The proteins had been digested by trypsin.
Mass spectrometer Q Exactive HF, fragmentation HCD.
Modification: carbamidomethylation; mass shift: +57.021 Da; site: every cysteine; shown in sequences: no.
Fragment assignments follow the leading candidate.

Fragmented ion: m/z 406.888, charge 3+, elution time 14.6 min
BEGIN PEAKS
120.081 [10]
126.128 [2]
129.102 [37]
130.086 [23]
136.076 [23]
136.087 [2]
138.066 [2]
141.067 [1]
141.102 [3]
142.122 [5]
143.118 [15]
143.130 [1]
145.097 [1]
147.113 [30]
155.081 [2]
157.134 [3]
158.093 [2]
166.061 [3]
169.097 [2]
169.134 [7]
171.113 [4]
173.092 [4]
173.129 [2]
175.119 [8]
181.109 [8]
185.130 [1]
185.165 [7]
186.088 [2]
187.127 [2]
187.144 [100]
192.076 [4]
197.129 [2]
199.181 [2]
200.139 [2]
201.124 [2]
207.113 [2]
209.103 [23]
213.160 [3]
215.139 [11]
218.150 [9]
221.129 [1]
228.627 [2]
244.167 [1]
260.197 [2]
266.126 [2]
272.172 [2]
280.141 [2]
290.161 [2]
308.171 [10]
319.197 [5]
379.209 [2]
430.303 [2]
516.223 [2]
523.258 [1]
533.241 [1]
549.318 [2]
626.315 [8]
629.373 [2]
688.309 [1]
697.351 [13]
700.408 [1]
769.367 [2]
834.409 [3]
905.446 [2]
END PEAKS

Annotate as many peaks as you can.
y1 at 147.113, y2 at 218.150, y3 at 319.197, y6 at 626.315, y7 at 697.351, y8 at 834.409, y9 at 905.446, b2 at 215.139, y1-H2O at 129.102, y1-NH3 at 130.086, y2-H2O at 200.139, y2-NH3 at 201.124, b2-H2O at 197.129, a2 at 187.144, VA-CO internal at 143.118, TA-CO internal at 145.097, TA-H2O internal at 155.081, VA internal at 171.113, TA internal at 173.092, AH-CO internal at 181.109, LV-CO internal at 185.165, AH internal at 209.103, LV internal at 213.160, AHA internal at 280.141, VAH internal at 308.171, VAHA internal at 379.209, immonium Y at 136.076

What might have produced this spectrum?
- TLVAHASGYTAK (prob. 0.99)

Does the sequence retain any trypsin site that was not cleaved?
Zero missed sites.

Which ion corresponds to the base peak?
m/z 187.144 is identified as a2, representing the first 2 residues (TL), charge 1+, minus CO.

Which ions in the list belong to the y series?
y1, y2, y3, y6, y7, y8 and y9.